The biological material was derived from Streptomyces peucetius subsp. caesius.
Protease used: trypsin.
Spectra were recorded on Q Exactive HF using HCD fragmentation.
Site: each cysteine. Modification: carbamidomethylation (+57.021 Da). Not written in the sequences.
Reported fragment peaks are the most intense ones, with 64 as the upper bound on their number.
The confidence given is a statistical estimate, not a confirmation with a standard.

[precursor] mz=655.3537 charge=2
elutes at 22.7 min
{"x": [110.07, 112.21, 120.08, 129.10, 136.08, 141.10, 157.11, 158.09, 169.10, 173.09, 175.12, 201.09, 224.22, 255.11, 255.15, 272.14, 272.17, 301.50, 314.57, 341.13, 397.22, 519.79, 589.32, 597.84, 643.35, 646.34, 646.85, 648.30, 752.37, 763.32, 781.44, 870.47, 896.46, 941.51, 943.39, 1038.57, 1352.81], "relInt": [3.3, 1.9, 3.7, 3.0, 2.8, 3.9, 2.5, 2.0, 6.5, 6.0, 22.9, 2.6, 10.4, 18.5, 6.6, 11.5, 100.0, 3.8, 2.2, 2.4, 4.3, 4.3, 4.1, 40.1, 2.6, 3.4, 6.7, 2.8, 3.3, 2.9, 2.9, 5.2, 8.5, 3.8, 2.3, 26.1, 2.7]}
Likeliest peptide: DRPAGGLSAAPAAR
Reliability: confident
Modifications: none; Formula: C54H92N20O18; Calculated monoisotopic mass: 1308.6898 Da; Matched intensity: 50%; Cleavages seen: 7 of 13; Protein: Mannose-6-phosphate isomerase (OGH68_13770, A0ABY6I623); Position in protein: 319-332; Organism: Streptomyces peucetius; Neutral mass: 1308.693 Da; Residues whose order the peaks leave open: G5-L7, S8-A10, P11-A13
What each peak is:
ion	m/z
y1	175.12
y7	643.35
y10	870.47
y11	941.51
y12	1038.57
y12^2+	519.79
y13^2+	597.84
b2	272.14
b10	896.46
y1-H2O	157.11
y1-NH3	158.09
y4-NH3	397.22
y13-NH3^2+	589.32
b2-NH3	255.11
prec-H2O^2+	646.34
int(PA-CO)	141.10
int(PA)	169.10